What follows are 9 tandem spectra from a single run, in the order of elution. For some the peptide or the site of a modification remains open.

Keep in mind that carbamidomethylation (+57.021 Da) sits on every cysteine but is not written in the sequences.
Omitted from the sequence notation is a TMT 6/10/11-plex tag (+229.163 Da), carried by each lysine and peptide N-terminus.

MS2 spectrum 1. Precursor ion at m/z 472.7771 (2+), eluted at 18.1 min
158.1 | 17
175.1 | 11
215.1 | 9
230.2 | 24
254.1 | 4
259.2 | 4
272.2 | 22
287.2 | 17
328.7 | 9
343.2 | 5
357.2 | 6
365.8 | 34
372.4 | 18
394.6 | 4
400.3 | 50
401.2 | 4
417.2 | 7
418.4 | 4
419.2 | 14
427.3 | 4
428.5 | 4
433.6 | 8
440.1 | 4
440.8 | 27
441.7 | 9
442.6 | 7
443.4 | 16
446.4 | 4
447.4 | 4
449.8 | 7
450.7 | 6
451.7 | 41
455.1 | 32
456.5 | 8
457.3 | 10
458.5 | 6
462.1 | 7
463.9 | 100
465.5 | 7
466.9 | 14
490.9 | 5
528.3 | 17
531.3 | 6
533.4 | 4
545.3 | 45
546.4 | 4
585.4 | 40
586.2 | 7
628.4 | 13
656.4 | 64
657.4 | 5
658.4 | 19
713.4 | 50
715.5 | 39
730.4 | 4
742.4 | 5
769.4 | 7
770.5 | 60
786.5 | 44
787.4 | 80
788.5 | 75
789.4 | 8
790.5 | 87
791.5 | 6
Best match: IGGAQNR
Reliability: 50%
Ions assigned:
158.1 y1-17
175.1 y1
272.2 y2-17
343.2 b1
372.4 a2
400.3 b2
401.2 b2 iso1
417.2 y3
457.3 b3
463.9 precursor-18^2+
528.3 b4
545.3 y5
546.4 y5 iso1
628.4 a5
656.4 b5
657.4 b5 iso1
742.4 a6
770.5 b6

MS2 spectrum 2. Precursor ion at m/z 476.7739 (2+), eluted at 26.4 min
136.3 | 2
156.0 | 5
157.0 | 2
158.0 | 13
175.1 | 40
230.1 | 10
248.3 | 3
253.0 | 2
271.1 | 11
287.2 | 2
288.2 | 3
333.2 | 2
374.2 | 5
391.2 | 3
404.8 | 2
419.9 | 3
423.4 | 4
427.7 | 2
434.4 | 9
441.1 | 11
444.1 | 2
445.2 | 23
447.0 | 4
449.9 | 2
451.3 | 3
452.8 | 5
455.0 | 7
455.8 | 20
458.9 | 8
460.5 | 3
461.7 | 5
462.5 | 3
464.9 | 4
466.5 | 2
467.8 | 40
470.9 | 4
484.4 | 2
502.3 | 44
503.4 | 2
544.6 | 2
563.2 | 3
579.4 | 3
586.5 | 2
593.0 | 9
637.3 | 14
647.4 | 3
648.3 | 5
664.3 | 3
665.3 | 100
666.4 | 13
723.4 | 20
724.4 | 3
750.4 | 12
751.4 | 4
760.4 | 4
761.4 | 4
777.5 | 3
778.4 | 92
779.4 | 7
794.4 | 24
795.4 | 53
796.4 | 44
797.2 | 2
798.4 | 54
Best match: GSSGFLR
Reliability: 50%
Ions assigned:
158.0 y1-17
175.1 y1
271.1 y2-17
287.2 b1
288.2 y2
374.2 b2
467.8 precursor-18^2+
579.4 y5
637.3 a5
647.4 b5-18
665.3 b5
750.4 a6
760.4 b6-18
778.4 b6
779.4 b6 iso1

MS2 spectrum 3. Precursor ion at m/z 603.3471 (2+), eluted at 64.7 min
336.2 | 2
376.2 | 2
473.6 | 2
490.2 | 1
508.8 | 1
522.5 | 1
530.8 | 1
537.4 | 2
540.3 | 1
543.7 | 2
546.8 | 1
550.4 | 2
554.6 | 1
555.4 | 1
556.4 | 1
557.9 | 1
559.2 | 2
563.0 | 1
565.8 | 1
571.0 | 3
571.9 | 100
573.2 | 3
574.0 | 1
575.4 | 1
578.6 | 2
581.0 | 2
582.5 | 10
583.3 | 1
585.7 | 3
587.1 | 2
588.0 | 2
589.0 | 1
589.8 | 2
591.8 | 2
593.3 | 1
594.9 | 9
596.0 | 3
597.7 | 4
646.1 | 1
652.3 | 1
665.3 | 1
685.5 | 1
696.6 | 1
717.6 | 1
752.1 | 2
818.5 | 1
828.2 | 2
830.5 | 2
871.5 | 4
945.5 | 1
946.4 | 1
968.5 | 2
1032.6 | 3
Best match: unknown

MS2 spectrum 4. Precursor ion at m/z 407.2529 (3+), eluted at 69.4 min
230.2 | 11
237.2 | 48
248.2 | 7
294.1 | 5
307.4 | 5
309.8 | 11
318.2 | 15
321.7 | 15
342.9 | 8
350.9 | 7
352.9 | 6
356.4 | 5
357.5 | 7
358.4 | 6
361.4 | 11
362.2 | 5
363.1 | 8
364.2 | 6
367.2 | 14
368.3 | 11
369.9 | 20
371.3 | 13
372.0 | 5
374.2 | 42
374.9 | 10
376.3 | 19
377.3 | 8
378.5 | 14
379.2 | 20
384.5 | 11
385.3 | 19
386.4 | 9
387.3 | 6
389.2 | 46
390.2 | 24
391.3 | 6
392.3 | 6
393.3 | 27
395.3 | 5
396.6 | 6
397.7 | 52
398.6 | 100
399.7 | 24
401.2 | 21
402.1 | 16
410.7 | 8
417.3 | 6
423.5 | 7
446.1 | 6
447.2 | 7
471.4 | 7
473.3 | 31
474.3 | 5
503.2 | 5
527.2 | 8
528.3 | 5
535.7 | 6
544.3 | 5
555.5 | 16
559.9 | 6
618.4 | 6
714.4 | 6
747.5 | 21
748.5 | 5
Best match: none found

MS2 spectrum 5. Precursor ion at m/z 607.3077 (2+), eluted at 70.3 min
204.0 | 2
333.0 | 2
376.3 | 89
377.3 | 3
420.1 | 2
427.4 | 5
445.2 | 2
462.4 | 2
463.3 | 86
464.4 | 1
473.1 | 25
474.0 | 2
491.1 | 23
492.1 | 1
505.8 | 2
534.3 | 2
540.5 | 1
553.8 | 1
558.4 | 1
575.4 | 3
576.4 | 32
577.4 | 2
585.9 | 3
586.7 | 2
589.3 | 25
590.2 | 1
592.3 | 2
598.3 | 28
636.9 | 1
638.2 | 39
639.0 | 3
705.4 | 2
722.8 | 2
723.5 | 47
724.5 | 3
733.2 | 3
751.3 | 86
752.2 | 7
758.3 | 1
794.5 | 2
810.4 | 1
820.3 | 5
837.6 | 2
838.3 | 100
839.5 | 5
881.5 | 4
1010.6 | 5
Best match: unassigned

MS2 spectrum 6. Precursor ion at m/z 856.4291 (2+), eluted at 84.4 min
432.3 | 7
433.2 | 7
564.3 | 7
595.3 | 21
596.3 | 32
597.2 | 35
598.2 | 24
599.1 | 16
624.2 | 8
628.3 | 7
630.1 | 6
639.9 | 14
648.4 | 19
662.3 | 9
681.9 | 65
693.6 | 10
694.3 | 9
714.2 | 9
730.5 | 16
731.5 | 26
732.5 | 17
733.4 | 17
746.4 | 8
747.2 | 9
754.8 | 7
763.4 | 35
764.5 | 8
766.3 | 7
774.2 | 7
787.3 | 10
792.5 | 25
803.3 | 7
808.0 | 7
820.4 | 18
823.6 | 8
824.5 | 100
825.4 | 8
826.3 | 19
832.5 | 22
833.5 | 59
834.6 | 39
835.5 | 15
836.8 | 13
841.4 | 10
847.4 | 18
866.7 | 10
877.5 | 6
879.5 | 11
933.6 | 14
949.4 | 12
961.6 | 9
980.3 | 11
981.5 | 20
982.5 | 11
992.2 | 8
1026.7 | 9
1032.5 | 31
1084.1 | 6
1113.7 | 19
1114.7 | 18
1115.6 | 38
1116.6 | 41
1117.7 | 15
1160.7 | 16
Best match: no reliable match

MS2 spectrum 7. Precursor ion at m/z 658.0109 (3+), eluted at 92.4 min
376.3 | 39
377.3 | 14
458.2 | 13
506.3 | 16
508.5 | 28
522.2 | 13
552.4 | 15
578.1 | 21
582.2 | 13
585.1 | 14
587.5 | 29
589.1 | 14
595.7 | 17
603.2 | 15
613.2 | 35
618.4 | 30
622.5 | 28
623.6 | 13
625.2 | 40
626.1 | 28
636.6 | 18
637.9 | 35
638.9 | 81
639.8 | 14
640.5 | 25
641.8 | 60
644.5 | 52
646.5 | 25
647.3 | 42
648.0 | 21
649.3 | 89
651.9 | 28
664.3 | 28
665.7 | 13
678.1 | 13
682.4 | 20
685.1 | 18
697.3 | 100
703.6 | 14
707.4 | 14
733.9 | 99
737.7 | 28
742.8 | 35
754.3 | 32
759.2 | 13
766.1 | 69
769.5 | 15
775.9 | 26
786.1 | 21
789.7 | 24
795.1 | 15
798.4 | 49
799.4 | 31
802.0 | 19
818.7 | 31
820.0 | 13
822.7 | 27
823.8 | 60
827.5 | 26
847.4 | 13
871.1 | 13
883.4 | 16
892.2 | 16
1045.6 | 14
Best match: no confident match

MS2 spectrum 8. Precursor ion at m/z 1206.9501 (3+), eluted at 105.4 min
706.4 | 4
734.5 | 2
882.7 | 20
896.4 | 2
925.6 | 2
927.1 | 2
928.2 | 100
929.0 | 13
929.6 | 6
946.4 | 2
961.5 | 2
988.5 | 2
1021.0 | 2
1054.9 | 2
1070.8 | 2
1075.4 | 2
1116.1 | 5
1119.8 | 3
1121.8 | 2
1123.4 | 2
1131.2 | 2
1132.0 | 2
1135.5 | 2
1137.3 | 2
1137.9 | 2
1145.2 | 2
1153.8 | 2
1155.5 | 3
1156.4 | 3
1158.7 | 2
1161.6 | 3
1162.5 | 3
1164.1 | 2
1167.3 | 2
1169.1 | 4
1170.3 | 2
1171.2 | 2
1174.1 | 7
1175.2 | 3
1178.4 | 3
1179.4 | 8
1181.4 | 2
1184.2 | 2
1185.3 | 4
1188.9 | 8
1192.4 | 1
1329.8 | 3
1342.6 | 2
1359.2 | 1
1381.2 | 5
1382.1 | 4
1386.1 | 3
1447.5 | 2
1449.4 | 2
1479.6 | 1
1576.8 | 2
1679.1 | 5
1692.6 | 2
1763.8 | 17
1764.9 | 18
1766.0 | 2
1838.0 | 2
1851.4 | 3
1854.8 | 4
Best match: not identified

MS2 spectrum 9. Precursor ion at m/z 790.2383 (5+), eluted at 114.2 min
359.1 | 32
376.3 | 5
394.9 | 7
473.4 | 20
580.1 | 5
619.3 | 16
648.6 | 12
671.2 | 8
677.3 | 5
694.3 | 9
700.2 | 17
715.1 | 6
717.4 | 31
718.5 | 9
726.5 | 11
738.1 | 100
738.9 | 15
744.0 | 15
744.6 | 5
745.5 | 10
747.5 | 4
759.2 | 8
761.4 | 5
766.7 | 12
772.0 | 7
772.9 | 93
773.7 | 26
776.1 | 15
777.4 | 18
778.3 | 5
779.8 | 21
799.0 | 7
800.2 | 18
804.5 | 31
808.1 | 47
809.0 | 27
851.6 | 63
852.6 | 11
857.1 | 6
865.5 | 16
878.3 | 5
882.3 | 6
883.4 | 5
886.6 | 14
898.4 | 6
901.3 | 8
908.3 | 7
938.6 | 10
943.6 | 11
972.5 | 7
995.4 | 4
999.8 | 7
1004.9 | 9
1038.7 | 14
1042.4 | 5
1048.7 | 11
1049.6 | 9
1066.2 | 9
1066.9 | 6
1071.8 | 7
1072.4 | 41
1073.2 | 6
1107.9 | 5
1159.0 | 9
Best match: not identified

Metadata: The origin of the sample is Homo sapiens. Conditions of this sample: fraction: 17. Digestion: trypsin. Acquisition: CID on Orbitrap Fusion Lumos. Low-resolution MS/MS; allow 0.5 m/z on fragment masses.